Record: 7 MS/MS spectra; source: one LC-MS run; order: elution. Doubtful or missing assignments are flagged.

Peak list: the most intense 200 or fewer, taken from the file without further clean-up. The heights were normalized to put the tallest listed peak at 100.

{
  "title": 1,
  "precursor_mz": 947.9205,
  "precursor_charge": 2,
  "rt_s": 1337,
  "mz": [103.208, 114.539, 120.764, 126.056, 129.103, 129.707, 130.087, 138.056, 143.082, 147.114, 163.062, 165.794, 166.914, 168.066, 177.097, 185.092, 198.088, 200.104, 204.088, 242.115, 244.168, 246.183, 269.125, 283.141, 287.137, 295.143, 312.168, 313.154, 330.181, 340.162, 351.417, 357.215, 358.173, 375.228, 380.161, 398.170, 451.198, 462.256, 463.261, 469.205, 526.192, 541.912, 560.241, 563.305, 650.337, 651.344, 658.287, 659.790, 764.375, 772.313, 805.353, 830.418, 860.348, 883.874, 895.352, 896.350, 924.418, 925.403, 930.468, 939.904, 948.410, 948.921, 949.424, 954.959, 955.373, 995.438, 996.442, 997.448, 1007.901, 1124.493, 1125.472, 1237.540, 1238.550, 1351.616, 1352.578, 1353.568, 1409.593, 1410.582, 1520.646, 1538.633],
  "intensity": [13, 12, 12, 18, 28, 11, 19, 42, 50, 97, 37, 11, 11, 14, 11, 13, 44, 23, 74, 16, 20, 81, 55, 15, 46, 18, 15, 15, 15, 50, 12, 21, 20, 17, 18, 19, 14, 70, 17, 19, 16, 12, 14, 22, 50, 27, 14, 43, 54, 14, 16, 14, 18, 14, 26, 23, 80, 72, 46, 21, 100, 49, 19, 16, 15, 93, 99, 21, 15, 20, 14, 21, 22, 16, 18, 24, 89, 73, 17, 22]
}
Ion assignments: {"147.114": "y1", "246.183": "y2", "375.228": "y3", "462.256": "y4", "563.305": "y5", "650.337": "y6", "764.375": "y7", "924.418": "y8", "995.438": "y9", "1124.493": "y10", "1238.550": "y11", "1352.578": "y12", "1409.593": "y13", "143.082": "b2", "200.104": "b3", "287.137": "b4", "358.173": "b5", "129.103": "y1-H2O", "130.087": "y1-NH3", "357.215": "y3-H2O", "1520.646": "y14-NH3", "269.125": "b4-H2O", "340.162": "b5-H2O", "469.205": "b6-NH3", "330.181": "a5", "463.261": "y4 isotope", "651.344": "y6 isotope", "996.442": "y9 isotope", "997.448": "y9 2nd isotope"}
Proposed peptides:
#1 AAGSAQGNNQ(+0.98)AC(+57.02)NSTSEVK - toss-up
#2 AAGSAQGN(+0.98)NQAC(+57.02)NSTSEVK - long shot
#3 AAGSAQGNNQAC(+57.02)N(+0.98)STSEVK - long shot
#4 AAGSAQGNN(+0.98)QAC(+57.02)NSTSEVK - long shot
Protein: Cingulin-like protein 1 (CGNL1, Q0VF96)
Taxon: Homo sapiens

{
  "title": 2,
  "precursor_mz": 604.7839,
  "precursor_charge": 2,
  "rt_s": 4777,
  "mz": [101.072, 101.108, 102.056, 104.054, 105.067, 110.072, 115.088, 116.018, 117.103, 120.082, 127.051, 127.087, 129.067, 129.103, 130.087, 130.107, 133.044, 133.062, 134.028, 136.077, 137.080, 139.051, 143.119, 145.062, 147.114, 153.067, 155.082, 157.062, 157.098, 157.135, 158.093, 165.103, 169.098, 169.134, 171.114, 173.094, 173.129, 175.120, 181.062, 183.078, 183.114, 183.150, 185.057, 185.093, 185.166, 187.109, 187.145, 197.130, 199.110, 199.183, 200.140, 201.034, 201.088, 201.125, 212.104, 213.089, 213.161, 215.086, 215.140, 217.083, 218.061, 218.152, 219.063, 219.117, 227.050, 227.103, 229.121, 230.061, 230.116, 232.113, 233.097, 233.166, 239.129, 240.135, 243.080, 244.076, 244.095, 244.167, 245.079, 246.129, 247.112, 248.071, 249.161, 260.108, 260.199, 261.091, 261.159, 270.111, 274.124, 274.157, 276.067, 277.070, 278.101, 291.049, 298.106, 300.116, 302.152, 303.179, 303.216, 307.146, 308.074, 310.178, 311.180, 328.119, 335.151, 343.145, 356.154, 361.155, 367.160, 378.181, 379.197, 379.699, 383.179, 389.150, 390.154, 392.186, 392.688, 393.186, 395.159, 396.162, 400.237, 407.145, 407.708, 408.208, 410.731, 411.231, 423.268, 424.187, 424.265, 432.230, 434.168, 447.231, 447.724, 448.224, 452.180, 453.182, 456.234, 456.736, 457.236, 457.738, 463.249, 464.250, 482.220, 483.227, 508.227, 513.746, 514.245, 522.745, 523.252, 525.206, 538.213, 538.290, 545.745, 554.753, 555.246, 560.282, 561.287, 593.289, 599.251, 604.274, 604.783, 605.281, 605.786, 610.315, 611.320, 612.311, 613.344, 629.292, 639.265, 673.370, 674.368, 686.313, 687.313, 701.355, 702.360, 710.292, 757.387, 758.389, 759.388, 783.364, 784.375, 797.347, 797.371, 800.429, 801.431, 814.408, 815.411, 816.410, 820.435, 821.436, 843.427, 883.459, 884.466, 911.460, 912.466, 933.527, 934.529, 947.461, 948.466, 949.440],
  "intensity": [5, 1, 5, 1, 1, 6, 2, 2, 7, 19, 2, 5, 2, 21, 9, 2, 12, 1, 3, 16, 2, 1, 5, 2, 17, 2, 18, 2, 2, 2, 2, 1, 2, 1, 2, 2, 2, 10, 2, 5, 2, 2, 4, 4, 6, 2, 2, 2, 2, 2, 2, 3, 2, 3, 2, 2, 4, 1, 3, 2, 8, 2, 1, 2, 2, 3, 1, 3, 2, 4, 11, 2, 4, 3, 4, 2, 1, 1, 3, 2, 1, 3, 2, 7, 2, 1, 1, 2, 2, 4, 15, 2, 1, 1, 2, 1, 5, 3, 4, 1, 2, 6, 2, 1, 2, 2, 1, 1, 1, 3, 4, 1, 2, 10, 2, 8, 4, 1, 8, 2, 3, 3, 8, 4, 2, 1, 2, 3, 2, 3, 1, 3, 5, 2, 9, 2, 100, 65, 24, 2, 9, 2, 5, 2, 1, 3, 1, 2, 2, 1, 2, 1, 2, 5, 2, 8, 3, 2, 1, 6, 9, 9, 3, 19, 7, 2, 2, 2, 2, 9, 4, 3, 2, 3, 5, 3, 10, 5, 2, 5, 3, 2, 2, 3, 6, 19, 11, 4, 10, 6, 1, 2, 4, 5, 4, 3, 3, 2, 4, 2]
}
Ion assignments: {"147.114": "y1", "303.216": "y2", "463.249": "y3", "610.315": "y4", "757.387": "y5", "379.197": "y5++", "814.408": "y6", "407.708": "y6++", "911.460": "y7", "456.234": "y7++", "513.746": "y8++", "183.078": "b2", "298.106": "b3", "395.159": "b4", "452.180": "b5", "599.251": "b6", "129.103": "y1-H2O", "130.087": "y1-NH3", "593.289": "y4-NH3", "447.724": "y7-NH3++", "434.168": "b5-H2O", "155.082": "a2", "270.111": "a3", "424.187": "a5", "604.783": "precursor++", "185.093": "int(DP-CO)", "213.089": "int(DP)", "302.152": "int(PGF)", "101.072": "Q immonium", "101.108": "K immonium", "120.082": "F immonium", "133.044": "C(cam) immonium", "130.107": "y1-H2O isotope", "379.699": "y5++ isotope", "396.162": "b4 isotope", "408.208": "y6++ isotope", "448.224": "y7-NH3++ isotope", "453.182": "b5 isotope", "456.736": "y7++ isotope", "457.236": "y7++ 2nd isotope", "457.738": "y7++ 3rd isotope", "464.250": "y3 isotope", "514.245": "y8++ isotope", "605.281": "precursor++ isotope", "605.786": "precursor++ 2nd isotope", "611.320": "y4 isotope", "758.389": "y5 isotope", "759.388": "y5 2nd isotope", "815.411": "y6 isotope", "816.410": "y6 2nd isotope", "912.466": "y7 isotope"}
Proposed peptides:
#1 (-17.03)-QADPGFFC(+57.02)RK - near certain
Error: +7.3 ppm
Intensity explained: 52%
Cleavages seen: 8 of 9
Protein: Phosphomevalonate kinase (PMVK, Q15126)
Taxon: Homo sapiens

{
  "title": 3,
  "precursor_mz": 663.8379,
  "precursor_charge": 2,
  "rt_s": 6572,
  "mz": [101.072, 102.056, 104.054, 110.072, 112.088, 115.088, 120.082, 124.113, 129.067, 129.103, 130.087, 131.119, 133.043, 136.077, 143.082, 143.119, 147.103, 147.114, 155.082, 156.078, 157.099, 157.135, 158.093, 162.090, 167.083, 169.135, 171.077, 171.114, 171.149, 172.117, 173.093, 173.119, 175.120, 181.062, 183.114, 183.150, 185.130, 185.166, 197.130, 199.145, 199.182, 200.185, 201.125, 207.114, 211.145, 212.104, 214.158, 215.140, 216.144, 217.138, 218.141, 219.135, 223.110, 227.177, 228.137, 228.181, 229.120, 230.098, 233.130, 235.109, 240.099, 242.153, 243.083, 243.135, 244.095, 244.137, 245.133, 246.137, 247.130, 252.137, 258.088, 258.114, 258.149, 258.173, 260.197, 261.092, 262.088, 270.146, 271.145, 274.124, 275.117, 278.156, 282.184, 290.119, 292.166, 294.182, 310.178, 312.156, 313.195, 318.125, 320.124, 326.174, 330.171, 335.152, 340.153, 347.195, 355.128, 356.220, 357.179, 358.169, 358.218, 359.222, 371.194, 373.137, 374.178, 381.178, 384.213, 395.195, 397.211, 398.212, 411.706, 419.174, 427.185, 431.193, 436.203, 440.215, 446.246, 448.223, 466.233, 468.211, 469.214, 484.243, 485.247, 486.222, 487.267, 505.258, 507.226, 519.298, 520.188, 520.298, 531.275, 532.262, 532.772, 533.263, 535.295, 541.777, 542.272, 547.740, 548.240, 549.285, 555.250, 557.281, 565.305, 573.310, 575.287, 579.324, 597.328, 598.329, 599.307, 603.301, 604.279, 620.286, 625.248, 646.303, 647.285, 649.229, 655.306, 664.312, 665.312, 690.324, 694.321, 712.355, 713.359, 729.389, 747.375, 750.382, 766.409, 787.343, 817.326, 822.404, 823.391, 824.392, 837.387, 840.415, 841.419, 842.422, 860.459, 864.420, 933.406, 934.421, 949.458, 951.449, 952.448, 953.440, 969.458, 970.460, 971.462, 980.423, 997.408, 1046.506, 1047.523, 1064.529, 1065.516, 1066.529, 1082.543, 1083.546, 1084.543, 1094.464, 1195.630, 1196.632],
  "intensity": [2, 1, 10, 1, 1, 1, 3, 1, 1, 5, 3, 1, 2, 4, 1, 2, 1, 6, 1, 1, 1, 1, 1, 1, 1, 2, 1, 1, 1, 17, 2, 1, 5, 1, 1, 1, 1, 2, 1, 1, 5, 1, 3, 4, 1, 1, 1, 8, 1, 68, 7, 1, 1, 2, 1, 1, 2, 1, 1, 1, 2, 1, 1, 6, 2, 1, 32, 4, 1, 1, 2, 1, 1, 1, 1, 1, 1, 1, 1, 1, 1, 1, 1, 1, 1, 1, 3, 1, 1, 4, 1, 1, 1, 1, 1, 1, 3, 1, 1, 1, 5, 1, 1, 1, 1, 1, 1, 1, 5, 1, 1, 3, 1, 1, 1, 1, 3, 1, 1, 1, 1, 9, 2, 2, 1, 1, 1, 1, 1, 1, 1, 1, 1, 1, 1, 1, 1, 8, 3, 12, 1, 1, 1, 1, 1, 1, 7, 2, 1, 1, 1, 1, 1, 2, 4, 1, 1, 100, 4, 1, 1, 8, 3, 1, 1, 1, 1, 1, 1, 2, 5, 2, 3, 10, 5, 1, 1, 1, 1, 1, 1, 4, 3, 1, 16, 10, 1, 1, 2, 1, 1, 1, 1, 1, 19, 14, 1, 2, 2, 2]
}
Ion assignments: {"147.114": "y1", "310.178": "y2", "397.211": "y3", "484.243": "y4", "597.328": "y5", "712.355": "y6", "840.415": "y7", "969.458": "y8", "1082.543": "y9", "541.777": "y9++", "1195.630": "y10", "245.133": "b2", "358.218": "b3", "487.267": "b4", "129.103": "y1-H2O", "130.087": "y1-NH3", "292.166": "y2-H2O", "466.233": "y4-H2O", "822.404": "y7-H2O", "823.391": "y7-NH3", "411.706": "y7-H2O++", "951.449": "y8-H2O", "1064.529": "y9-H2O", "1065.516": "y9-NH3", "532.772": "y9-H2O++", "533.263": "y9-NH3++", "217.138": "a2", "183.114": "int(LS-H2O)", "199.182": "int(LL-CO)", "201.125": "int(LS)", "215.140": "int(LQ(+0.98)-CO)", "227.177": "int(LL)", "229.120": "int(DL)", "243.135": "int(LQ(+0.98))", "244.095": "int(QD)", "356.220": "int(LLQ(+0.98))", "357.179": "int(QDL)", "371.194": "int(LQ(+0.98)Q)", "373.137": "int(Q(+0.98)QD)", "486.222": "int(LQ(+0.98)QD)", "101.072": "Q immonium", "104.054": "M immonium", "136.077": "Y immonium", "200.185": "int(LL-CO) isotope", "216.144": "int(LQ(+0.98)-CO) isotope", "218.141": "a2 isotope", "228.181": "int(LL) isotope", "244.137": "int(LQ(+0.98)) isotope", "246.137": "b2 isotope", "359.222": "b3 isotope", "398.212": "y3 isotope", "485.247": "y4 isotope", "598.329": "y5 isotope", "713.359": "y6 isotope", "824.392": "y7-NH3 isotope", "841.419": "y7 isotope", "842.422": "y7 2nd isotope", "952.448": "y8-H2O isotope", "970.460": "y8 isotope", "971.462": "y8 2nd isotope", "1083.546": "y9 isotope", "1084.543": "y9 2nd isotope", "1196.632": "y10 isotope"}
Proposed peptides:
#1 MLLQ(+0.98)QDLSSYK - near certain
Error: +5.7 ppm
Intensity explained: 56%
Cleavages seen: 10 of 10

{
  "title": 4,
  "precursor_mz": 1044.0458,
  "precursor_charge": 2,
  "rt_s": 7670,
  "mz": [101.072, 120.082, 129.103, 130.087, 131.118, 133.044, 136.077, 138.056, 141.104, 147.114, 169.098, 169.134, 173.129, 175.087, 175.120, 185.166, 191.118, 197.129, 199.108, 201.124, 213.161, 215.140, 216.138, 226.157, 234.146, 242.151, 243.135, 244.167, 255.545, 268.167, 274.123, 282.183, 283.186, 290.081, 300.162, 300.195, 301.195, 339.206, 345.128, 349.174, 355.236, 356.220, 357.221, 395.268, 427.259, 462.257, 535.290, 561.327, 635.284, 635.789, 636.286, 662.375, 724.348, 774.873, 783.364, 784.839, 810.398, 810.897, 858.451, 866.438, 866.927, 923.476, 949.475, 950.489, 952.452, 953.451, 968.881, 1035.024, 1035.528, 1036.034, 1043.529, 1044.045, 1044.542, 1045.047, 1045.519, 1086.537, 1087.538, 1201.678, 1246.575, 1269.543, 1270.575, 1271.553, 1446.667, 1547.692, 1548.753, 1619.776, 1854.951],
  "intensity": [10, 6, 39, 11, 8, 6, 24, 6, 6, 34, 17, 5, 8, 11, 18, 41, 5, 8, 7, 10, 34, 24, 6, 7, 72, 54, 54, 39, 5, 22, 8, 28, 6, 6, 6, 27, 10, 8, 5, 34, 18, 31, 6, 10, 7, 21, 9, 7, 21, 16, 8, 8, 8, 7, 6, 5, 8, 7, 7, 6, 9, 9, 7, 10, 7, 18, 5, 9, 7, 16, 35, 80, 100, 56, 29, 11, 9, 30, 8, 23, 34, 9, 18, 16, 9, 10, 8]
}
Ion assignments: {"147.114": "y1", "234.146": "y2", "349.174": "y3", "462.257": "y4", "561.327": "y5", "662.375": "y6", "1086.537": "y10", "1246.575": "y11", "866.438": "y16++", "243.135": "b2", "356.220": "b3", "129.103": "y1-H2O", "130.087": "y1-NH3", "216.138": "y2-H2O", "215.140": "a2", "1044.045": "precursor++", "427.259": "int(Q(+0.98)IIA)", "133.044": "C(cam) immonium", "357.221": "b3 isotope", "1044.542": "precursor++ isotope", "1045.047": "precursor++ 2nd isotope", "1087.538": "y10 isotope"}
Proposed peptides:
#1 IQ(+0.98)IIATSLC(+57.02)HTDATVIDSK - near certain
Error: +7.4 ppm
Intensity explained: 41%
Cleavages seen: 10 of 18
Protein: All-trans-retinol dehydrogenase [NAD(+)] ADH4 (ADH4, P08319)
Taxon: Homo sapiens

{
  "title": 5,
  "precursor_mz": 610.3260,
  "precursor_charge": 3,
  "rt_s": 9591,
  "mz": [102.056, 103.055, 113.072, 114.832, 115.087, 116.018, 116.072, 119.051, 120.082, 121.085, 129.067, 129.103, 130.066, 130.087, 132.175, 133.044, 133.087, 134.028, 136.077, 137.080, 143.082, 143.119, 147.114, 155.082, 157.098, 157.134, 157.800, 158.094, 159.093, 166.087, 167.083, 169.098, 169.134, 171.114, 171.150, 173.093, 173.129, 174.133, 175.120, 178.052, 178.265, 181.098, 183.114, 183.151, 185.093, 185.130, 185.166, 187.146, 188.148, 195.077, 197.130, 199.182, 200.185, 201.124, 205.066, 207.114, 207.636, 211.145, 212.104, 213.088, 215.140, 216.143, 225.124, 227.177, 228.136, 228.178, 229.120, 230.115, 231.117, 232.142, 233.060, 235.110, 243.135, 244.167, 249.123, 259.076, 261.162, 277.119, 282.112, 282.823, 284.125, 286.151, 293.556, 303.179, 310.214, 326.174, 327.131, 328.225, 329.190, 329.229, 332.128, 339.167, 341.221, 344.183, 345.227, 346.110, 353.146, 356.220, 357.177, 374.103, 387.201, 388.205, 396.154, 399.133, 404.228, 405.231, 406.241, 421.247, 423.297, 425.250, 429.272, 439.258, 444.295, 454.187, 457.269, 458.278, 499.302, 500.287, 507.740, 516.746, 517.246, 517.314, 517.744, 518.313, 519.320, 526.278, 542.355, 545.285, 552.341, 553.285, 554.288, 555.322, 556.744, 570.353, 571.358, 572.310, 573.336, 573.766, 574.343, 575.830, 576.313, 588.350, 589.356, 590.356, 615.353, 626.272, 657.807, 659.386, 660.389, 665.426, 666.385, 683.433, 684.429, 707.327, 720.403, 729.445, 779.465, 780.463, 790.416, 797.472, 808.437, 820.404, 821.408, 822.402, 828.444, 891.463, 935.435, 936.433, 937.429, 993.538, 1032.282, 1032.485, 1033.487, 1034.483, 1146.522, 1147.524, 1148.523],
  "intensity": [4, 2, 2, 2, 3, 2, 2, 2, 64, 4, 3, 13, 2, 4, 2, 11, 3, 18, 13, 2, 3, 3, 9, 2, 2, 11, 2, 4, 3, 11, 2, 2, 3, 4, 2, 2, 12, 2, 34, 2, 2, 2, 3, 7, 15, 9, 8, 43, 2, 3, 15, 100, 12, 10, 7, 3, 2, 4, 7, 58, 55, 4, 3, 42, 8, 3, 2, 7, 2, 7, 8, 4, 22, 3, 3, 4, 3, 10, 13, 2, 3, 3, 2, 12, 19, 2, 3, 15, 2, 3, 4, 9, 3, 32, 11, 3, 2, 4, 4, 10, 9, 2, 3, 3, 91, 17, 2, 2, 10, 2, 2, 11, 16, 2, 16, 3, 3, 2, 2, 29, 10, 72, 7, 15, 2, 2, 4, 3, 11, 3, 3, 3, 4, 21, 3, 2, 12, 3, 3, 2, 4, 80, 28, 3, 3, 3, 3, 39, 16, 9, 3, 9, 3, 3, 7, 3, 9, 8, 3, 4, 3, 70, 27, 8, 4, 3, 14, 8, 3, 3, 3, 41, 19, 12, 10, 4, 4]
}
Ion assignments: {"175.120": "y1", "303.179": "y2", "404.228": "y3", "517.314": "y4", "588.350": "y5", "659.386": "y6", "1146.522": "y10", "573.766": "y10++", "227.177": "b2", "328.225": "b3", "570.353": "b5", "683.433": "b6", "158.094": "y1-NH3", "286.151": "y2-NH3", "387.201": "y3-NH3", "499.302": "y4-H2O", "500.287": "y4-NH3", "507.740": "y9-NH3++", "310.214": "b3-H2O", "423.297": "b4-H2O", "552.341": "b5-H2O", "665.426": "b6-H2O", "199.182": "a2", "542.355": "a5", "326.174": "int(IN(+0.98)P)", "344.183": "int(TIE)", "356.220": "int(IEI)", "457.269": "int(ITIE)", "102.056": "E immonium", "133.044": "C(cam) immonium", "200.185": "a2 isotope", "228.178": "b2 isotope", "329.229": "b3 isotope", "388.205": "y3-NH3 isotope", "405.231": "y3 isotope", "518.313": "y4 isotope", "519.320": "y4 2nd isotope", "571.358": "b5 isotope", "589.356": "y5 isotope", "590.356": "y5 2nd isotope", "660.389": "y6 isotope", "1147.524": "y10 isotope", "1148.523": "y10 2nd isotope"}
Proposed peptides:
#1 LITIEIN(+0.98)PDC(+57.02)AAITQR - near certain
Error: +8.8 ppm
Intensity explained: 43%
Cleavages seen: 10 of 15
Protein: Catechol O-methyltransferase (COMT, P21964)
Taxon: Homo sapiens

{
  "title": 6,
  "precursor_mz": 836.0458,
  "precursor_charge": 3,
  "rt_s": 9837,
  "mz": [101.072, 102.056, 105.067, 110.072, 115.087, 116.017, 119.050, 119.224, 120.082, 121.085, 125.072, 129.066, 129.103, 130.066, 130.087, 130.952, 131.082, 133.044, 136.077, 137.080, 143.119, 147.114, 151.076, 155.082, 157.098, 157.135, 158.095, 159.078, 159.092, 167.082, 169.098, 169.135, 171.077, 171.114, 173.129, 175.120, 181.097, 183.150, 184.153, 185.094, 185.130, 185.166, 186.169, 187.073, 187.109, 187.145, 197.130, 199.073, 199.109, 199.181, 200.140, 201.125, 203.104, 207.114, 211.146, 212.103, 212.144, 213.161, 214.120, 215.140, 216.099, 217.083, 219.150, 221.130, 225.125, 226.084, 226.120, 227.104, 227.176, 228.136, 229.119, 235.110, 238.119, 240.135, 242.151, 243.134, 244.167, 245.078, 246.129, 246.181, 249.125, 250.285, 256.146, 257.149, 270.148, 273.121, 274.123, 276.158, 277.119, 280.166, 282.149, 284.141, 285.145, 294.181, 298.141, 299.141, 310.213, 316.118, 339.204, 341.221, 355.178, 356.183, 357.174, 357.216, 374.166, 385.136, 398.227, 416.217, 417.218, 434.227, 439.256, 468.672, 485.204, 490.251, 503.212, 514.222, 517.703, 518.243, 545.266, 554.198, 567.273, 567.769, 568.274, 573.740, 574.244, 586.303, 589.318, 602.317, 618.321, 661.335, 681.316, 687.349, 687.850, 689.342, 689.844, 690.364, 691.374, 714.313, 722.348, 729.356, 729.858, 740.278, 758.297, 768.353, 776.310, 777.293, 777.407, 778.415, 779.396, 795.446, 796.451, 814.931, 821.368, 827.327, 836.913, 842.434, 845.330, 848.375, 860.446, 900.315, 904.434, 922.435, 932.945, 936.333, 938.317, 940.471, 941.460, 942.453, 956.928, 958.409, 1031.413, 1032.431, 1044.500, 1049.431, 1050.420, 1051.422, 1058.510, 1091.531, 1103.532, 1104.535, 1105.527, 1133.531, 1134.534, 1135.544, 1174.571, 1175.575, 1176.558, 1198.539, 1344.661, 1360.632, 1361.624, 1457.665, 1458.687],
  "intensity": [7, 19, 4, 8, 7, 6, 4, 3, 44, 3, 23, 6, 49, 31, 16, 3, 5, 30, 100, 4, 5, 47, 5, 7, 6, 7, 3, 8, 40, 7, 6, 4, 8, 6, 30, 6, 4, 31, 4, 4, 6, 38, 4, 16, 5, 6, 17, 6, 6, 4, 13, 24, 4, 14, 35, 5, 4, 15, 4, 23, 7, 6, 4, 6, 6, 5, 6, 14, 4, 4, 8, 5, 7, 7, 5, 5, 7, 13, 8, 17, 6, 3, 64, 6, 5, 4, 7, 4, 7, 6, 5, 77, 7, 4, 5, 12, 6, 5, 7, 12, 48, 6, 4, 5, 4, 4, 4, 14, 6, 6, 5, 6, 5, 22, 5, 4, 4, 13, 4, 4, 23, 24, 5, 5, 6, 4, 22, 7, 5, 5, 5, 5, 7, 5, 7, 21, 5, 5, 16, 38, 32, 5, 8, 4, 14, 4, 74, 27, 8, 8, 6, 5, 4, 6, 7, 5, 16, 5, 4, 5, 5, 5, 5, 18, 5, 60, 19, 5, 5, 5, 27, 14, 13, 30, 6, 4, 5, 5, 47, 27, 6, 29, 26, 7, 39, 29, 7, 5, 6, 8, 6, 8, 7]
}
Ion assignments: {"147.114": "y1", "246.181": "y2", "490.251": "y4", "589.318": "y5", "690.364": "y6", "777.407": "y7", "940.471": "y8", "1103.532": "y9", "1174.571": "y10", "1360.632": "y11", "729.356": "y12++", "216.099": "b3", "273.121": "b4", "374.166": "b5", "503.212": "b6", "776.310": "b9", "936.333": "b10", "1049.431": "b11", "129.103": "y1-H2O", "130.087": "y1-NH3", "357.216": "y3-H2O", "485.204": "b6-H2O", "758.297": "b9-H2O", "1031.413": "b11-H2O", "355.178": "int(PWA)", "518.243": "int(PWAY)", "102.056": "E immonium", "133.044": "C(cam) immonium", "136.077": "Y immonium", "159.092": "W immonium", "137.080": "Y immonium isotope", "356.183": "int(PWA) isotope", "729.858": "y12++ isotope", "778.415": "y7 isotope", "1104.535": "y9 isotope", "1175.575": "y10 isotope", "1361.624": "y11 isotope"}
Proposed peptides:
#1 SGAGTEDSAC(+57.02)IPWAYYSTVDQ(+0.98)VK - near certain
Error: +6.0 ppm
Intensity explained: 40%
Cleavages seen: 17 of 22
Protein: Ceruloplasmin (CP, P00450)
Taxon: Homo sapiens

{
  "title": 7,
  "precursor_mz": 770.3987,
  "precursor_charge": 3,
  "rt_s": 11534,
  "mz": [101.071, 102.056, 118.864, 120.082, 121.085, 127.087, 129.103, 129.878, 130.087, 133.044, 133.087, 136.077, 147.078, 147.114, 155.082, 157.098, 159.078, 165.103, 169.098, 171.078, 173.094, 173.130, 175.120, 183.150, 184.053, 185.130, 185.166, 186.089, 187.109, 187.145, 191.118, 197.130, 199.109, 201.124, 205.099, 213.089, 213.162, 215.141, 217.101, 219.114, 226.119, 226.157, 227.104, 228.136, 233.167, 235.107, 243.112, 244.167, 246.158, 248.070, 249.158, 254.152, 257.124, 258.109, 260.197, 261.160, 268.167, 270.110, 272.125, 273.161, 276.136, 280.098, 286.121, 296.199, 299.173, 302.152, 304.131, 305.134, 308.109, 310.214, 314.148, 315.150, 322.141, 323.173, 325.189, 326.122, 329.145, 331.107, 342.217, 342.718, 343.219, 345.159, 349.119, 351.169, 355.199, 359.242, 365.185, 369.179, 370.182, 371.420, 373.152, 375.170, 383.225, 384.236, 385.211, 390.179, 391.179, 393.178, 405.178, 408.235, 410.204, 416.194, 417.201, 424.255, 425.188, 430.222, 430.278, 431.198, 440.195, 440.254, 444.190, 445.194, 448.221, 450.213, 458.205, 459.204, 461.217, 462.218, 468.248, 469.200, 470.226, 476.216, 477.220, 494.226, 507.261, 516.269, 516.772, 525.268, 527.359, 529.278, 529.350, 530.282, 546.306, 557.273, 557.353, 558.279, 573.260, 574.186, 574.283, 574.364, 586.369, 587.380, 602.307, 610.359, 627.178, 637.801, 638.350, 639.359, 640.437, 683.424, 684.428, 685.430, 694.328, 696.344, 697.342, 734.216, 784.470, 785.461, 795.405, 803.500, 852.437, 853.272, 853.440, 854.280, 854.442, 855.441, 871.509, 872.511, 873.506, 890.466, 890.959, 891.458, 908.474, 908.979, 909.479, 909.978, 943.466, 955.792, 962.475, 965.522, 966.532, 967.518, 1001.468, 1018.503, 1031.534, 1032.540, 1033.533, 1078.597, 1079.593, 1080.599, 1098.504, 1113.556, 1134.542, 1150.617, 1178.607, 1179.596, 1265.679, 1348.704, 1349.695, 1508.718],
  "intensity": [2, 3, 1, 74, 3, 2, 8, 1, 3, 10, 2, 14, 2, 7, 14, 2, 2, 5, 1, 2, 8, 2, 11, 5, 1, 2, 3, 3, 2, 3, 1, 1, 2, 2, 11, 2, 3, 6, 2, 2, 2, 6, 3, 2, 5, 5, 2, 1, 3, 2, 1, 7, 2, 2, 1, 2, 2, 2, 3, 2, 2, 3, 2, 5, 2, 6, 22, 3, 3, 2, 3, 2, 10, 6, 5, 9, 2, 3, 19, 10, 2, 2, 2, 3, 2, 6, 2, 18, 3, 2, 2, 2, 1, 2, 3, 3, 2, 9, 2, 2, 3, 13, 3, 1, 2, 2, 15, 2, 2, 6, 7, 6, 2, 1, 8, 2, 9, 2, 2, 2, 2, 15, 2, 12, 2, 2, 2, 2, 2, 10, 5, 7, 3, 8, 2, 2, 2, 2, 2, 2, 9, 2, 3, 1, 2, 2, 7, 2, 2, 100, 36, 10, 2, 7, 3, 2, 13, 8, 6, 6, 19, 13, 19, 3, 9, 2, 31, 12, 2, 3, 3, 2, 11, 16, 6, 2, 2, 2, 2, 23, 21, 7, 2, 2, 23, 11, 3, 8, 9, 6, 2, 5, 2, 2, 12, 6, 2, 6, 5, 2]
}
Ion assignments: {"175.120": "y1", "246.158": "y2", "359.242": "y3", "430.278": "y4", "529.350": "y5", "586.369": "y6", "683.424": "y7", "342.217": "y7++", "784.470": "y8", "871.509": "y9", "1031.534": "y10", "516.269": "y10++", "1178.607": "y11", "1348.704": "y13", "908.474": "y18++", "322.141": "b3", "393.178": "b4", "494.226": "b5", "1018.503": "b11", "507.261": "y10-H2O++", "304.131": "b3-H2O", "375.170": "b4-H2O", "476.216": "b5-H2O", "573.260": "b6-H2O", "943.466": "b10-H2O", "1001.468": "b11-NH3", "1113.556": "b12-H2O", "147.078": "a2", "365.185": "a4", "127.087": "int(PG-CO)", "129.103": "int(GV-CO)", "155.082": "int(PG)", "157.098": "int(GV)", "173.094": "int(AT)", "185.130": "int(AL)", "191.118": "int(FA-CO)", "199.109": "int(TP)", "219.114": "int(FA)", "228.136": "int(GVA)", "233.167": "int(LF-CO)", "235.107": "int(SF)", "248.070": "int(C(+57.02)S)", "254.152": "int(PGV)", "261.160": "int(LF)", "272.125": "int(GVN(+0.98))", "308.109": "int(FC(+57.02))", "325.189": "int(PGVA)", "331.107": "int(C(+57.02)ST-H2O)", "349.119": "int(C(+57.02)ST)", "355.199": "int(TPGV)", "369.179": "int(PGVN(+0.98))", "385.211": "int(N(+0.98)VGL)", "468.248": "int(PGVN(+0.98)V)", "525.268": "int(PGVN(+0.98)VG)", "120.082": "F immonium", "133.044": "C(cam) immonium", "121.085": "F immonium isotope", "305.134": "b3-H2O isotope", "342.718": "y7++ isotope", "343.219": "y7++ 2nd isotope", "370.182": "int(PGVN(+0.98)) isotope", "477.220": "b5-H2O isotope", "684.428": "y7 isotope", "685.430": "y7 2nd isotope", "872.511": "y9 isotope", "908.979": "y18++ isotope", "909.479": "y18++ 2nd isotope", "909.978": "y18++ 3rd isotope", "1032.540": "y10 isotope"}
Proposed peptides:
#1 SSFATPGVN(+0.98)VGLFC(+57.02)STPGVALAR - near certain
Error: +9.6 ppm
Intensity explained: 56%
Cleavages seen: 16 of 22
Protein: Enoyl-CoA hydratase domain-containing protein 3, mitochondrial (ECHDC3, Q96DC8)
Taxon: Homo sapiens

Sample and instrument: The sample was sourced from Homo sapiens. Conditions of this sample: method: Q Exactive, LC-MS/MS. The proteins had been digested by trypsin. Fragmentation type: HCD.